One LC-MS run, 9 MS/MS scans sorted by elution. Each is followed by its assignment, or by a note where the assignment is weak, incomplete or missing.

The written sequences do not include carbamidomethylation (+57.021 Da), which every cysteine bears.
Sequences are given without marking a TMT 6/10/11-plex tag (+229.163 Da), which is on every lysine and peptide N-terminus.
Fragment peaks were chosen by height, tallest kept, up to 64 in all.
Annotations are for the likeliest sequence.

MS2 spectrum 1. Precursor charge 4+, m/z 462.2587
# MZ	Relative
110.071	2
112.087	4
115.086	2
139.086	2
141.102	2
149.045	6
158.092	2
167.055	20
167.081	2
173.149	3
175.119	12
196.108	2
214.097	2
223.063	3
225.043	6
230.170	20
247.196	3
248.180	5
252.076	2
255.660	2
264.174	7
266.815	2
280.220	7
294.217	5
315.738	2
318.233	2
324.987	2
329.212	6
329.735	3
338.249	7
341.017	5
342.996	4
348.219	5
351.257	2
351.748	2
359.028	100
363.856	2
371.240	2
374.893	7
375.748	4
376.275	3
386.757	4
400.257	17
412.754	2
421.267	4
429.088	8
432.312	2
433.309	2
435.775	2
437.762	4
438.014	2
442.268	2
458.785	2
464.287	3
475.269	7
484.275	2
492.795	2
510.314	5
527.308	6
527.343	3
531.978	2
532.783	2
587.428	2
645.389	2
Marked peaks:
175.119: y1 +R
527.343: y4 +PVR
264.174: y4++
348.219: y6++ +PA
587.428: b1 +K
294.217: b1++
400.257: b3++ +PN(+0.98)
435.775: b4++ +A
464.287: b5++ +G
492.795: b6++ +G
158.092: y1-NH3
510.314: y4-NH3
255.660: y4-NH3++
475.269: y10-H3PO4++
532.783: y11-H3PO4++
527.308: b7-H3PO4++
437.762: parent-H3PO4++++
112.087: imm R-NH3
230.170: intact tag
438.014: parent-H3PO4++++ iso1
Best candidate: KPN(+0.98)AGGS(+79.97)PAPVRR
Confidence in the match: possible, 40%
Competing matches: another sequence or form [possible, 60%]

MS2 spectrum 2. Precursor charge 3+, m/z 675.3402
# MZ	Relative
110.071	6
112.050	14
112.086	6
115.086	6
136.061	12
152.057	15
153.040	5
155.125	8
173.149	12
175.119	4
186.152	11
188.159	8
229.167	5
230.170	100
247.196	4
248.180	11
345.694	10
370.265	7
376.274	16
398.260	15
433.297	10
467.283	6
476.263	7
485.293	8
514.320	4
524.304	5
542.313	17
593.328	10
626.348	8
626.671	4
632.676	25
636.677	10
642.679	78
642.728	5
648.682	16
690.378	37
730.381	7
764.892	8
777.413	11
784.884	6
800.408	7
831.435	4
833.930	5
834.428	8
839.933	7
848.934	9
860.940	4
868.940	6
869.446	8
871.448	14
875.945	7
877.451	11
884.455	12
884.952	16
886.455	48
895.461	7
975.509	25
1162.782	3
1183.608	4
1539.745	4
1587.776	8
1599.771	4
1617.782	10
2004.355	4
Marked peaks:
376.274: y1 +K
433.297: y2 +G
593.328: y3 +C
690.378: y4 +P
345.694: y4++
777.413: y5 +S
975.509: y7 +PT
398.260: b2 +PA
485.293: b3 +S
542.313: b4 +G
764.892: y13-H3PO4++
800.408: y14-H3PO4++
467.283: b3-H2O
524.304: b4-H2O
476.263: b8-H3PO4++
370.265: a2
514.320: a4
642.679: parent-H3PO4+++
112.086: imm R-NH3
230.170: intact tag
Best candidate: PASGPS(+79.97)SRPTSPCGK
Confidence in the match: possible, 60%
Competing matches: PASGPSS(+79.97)RPTSPCGK [unlikely, 35%]
Too few site-determining ions to place the modification firmly.
From protein: Nuclear factor of activated T-cells, cytoplasmic 3 (NFATC3, Q12968); Position in protein: 259-273

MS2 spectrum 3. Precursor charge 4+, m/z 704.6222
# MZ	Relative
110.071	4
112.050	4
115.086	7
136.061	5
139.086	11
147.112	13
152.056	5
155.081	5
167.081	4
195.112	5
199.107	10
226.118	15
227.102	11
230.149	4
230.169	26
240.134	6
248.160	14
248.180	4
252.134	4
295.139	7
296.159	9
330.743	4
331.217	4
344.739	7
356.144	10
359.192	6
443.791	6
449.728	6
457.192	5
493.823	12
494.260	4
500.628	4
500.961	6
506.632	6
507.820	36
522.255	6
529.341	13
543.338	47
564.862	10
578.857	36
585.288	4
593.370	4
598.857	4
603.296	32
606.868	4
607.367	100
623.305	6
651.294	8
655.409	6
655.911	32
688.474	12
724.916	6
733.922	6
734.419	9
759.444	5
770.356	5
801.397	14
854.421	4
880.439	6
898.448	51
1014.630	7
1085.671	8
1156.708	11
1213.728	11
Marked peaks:
331.217: b1 +T
688.474: b2 +K
344.739: b2++
443.791: b4++ +PT
1014.630: b5 +Q
507.820: b5++
1085.671: b6 +A
543.338: b6++
1156.708: b7 +A
578.857: b7++
1213.728: b8 +G
607.367: b8++
356.144: y3-H2O
457.192: y4-H3PO4
651.294: y6-H3PO4
598.857: b8-NH3++
733.922: b11-H2O++
734.419: b11-NH3++
155.081: internal-GP
195.112: internal-PP
199.107: internal-PT
226.118: internal-PQ
227.102: internal-PE
230.169: intact tag
Best candidate: TKPTQAAGPSSPQKPPT(+79.97)PEE
Confidence in the match: possible, 60%
Competing matches: TKPTQAAGPSS(+79.97)PQKPPTPEE [unlikely, 20%]; another sequence or form [unlikely, 20%]
Too few site-determining ions to place the modification firmly.

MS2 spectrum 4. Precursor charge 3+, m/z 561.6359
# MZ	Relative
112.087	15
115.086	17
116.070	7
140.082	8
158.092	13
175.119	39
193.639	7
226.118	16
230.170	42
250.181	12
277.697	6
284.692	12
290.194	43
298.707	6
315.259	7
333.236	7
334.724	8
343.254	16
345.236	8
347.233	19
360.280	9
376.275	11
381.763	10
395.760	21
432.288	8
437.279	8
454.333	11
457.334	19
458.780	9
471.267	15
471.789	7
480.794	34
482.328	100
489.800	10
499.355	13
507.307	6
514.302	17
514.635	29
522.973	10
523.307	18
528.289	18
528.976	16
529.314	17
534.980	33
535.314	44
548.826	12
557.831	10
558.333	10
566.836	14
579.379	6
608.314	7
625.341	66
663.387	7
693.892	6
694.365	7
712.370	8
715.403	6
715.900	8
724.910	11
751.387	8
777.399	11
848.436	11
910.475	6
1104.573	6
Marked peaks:
175.119: y1 +R
471.267: y4 +PQA
528.289: y5 +G
625.341: y6 +P
712.370: y7 +S
343.254: b1 +L
499.355: b2 +R
250.181: b2++
298.707: b3++ +P
347.233: b4++ +P
395.760: b5++ +P
158.092: y1-NH3
608.314: y6-NH3
694.365: y7-H2O
482.328: b2-NH3
579.379: b3-NH3
290.194: b3-NH3++
437.279: b6-H3PO4++
480.794: b7-H3PO4++
557.831: b9-H3PO4++
315.259: a1
528.976: parent-H3PO4+++
226.118: internal-PQ
112.087: imm R-NH3
230.170: intact tag
529.314: parent-H3PO4+++ iso1
558.333: b9-H3PO4++ iso1
Best candidate: LRPPPT(+79.97)SPGPQAR
Confidence in the match: likely, 80%
Competing matches: LRPPPTS(+79.97)PGPQAR [unlikely, 20%]
Too few site-determining ions to place the modification firmly.
From protein: TSC22 domain family protein 4 (TSC22D4, Q9Y3Q8); Position in protein: 152-164

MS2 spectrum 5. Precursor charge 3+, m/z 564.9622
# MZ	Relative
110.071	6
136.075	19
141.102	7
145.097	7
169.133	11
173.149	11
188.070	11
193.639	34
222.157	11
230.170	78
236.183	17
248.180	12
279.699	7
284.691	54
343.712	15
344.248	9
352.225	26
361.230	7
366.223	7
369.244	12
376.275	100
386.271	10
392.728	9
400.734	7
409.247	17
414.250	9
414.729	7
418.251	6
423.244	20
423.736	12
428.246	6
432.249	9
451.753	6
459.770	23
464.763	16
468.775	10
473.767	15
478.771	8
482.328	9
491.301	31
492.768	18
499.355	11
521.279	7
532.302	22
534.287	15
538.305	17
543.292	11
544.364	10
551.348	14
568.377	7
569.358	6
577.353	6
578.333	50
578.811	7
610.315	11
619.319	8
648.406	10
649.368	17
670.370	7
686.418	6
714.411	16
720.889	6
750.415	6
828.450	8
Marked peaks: none
Best candidate: no confident match

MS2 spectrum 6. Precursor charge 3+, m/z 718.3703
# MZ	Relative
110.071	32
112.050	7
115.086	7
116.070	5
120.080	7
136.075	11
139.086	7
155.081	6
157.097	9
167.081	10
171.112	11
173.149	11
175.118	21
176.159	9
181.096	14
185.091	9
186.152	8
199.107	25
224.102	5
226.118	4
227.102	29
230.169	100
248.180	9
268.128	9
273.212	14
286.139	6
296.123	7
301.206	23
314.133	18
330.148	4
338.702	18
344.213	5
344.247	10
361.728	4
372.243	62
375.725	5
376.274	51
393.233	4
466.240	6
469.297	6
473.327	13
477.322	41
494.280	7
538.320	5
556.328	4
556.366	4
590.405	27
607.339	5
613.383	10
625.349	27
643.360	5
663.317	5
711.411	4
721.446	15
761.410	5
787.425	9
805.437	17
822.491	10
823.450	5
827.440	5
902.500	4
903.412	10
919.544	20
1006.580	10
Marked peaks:
376.274: y1 +K
477.322: y2 +T
590.405: y3 +L
721.446: y4 +M
822.491: y5 +T
919.544: y6 +P
1006.580: y7 +S
301.206: b1 +A
372.243: b2 +A
469.297: b3 +P
556.328: b4 +S
643.360: b5 +S
538.320: b4-H2O
625.349: b5-H2O
823.450: b7-H3PO4
903.412: b7-H2O
273.212: a1
344.247: a2
268.128: internal-SPT-H2O
286.139: internal-SPT
296.123: internal-PES-H2O
314.133: internal-PES
330.148: internal-PTM
230.169: intact tag
Best candidate: AAPSSPT(+79.97)PESPTMLTK
Confidence in the match: possible, 60%
Competing matches: AAPSS(+79.97)PTPESPTMLTK [unlikely, 35%]
Too few site-determining ions to place the modification firmly.
From protein: Inner centromere protein (INCENP, Q9NQS7); Position in protein: 139-154

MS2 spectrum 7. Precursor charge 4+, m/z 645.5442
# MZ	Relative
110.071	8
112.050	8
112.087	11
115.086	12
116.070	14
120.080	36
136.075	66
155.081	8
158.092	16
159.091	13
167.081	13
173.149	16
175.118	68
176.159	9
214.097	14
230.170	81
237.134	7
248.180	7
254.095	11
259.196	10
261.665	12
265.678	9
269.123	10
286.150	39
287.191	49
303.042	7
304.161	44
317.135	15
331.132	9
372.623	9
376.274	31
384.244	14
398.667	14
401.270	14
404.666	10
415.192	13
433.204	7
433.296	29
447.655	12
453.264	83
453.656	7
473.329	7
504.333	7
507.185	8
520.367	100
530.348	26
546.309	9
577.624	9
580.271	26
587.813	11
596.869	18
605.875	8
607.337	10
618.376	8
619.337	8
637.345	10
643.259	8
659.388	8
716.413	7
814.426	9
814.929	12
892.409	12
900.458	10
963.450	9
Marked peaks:
175.118: y1 +R
304.161: y2 +E
433.204: y3 +E
580.271: y4 +F
892.409: y7 +PSQ
963.450: y8 +A
287.191: b1 +G
384.244: b2 +P
158.092: y1-NH3
286.150: y2-H2O
415.192: y3-H2O
453.264: b3-H3PO4
637.345: b5-H3PO4
259.196: a1
155.081: internal-GP
112.087: imm R-NH3
120.080: imm F
136.075: imm Y
230.170: intact tag
Best candidate: GPS(+79.97)PSY(+79.97)LGGPRGVAPSQFEER with an M+2 precursor
Confidence in the match: likely, 80%
Competing matches: GPS(+79.97)PS(+79.97)YLGGPRGVAPSQFEER with an M+2 precursor [unlikely, 10%]
Too few site-determining ions to place the modification firmly.
From protein: Death-inducer obliterator 1 (DIDO1, Q9BTC0); Position in protein: 1825-1845

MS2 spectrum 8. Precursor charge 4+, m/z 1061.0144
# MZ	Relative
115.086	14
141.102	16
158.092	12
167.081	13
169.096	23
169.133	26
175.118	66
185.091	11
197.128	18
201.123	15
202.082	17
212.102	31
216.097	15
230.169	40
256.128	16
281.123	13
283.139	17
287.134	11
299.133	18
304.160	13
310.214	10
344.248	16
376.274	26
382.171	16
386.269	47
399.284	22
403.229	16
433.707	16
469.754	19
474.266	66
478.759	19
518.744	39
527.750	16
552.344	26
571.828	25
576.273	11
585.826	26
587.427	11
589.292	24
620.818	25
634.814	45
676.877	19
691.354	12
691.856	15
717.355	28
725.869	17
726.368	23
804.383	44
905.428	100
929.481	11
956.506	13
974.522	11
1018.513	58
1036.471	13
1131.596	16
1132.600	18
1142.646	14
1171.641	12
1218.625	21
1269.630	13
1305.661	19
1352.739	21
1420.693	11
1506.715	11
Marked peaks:
175.118: y1 +R
304.160: y2 +E
403.229: y3 +V
474.266: y4 +A
589.292: y5 +D
717.355: y6 +Q
804.383: y7 +S
905.428: y8 +T
1018.513: y9 +I
1131.596: y10 +L
1218.625: y11 +S
1305.661: y12 +S
386.269: b1 +R
634.814: b9++
691.354: b10++ +I
158.092: y1-NH3
287.134: y2-NH3
552.344: b3-H2O
974.522: b7-H3PO4
527.750: b7-H2O++
576.273: b8-H2O++
585.826: b9-H3PO4++
725.869: b11-H2O++
141.102: internal-PA-CO
167.081: internal-PS-H2O
169.096: internal-PA
169.133: internal-PV-CO
185.091: internal-PS
197.128: internal-PV
201.123: internal-IS
202.082: internal-NS
212.102: internal-PN
216.097: internal-NT
256.128: internal-SPA
281.123: internal-PNS-H2O
283.139: internal-APN
299.133: internal-PNS
230.169: intact tag
691.856: b10++ iso1
726.368: b11-H2O++ iso1
1132.600: y10 iso1
Best candidate: RPSFSST(+79.97)PVISPAPNSTPANSNTNSNSSLITSQDAVER with an M+1 precursor
Confidence in the match: possible, 45%
Competing matches: RPSFSS(+79.97)TPVISPAPNSTPANSNTNSNSSLITSQDAVER with an M+1 precursor [unlikely, 15%]; RPSFS(+79.97)STPVISPAPNSTPANSNTNSNSSLITSQDAVER with an M+1 precursor [unlikely, 10%]; RPS(+79.97)FSSTPVISPAPNSTPANSNTNSN(+0.98)SSLITSQDAVER [unlikely, 5%]; another sequence or form [unlikely, 25%]

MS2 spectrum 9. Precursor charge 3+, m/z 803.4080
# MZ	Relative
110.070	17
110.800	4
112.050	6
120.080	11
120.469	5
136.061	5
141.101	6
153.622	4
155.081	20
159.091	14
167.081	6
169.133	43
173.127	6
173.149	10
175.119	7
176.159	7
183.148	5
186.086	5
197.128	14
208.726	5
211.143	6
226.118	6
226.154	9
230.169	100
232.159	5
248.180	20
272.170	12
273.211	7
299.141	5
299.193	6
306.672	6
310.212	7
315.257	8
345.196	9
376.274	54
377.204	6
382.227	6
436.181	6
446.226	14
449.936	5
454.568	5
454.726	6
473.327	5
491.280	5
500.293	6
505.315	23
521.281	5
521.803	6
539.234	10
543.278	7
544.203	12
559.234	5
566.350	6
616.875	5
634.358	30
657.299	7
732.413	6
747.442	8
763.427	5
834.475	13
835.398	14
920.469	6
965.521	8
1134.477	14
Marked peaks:
376.274: y1 +K
505.315: y2 +E
634.358: y3 +E
747.442: y4 +I
834.475: y5 +S
965.521: y6 +M
377.204: b1 +M(+15.99)
544.203: b2 +S(+79.97)
1134.477: b9
446.226: b2-H3PO4
543.278: b3-H3PO4
226.118: internal-AGP
310.212: internal-PVI
230.169: intact tag
Best candidate: M(+15.99)S(+79.97)PPPGNAGPVIMSIEEK
Confidence in the match: confident, 99%
Competing matches: none found
Mass error: +3.6 ppm; Intensity explained: 42%; Cleavages seen: 9 of 17; Peptide ends: one end was not made by the enzyme

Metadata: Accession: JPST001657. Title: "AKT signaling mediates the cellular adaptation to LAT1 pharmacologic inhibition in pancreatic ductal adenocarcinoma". Sample organism: Homo sapiens. Digestion enzyme: trypsin. The mass spectrometer was Q Exactive.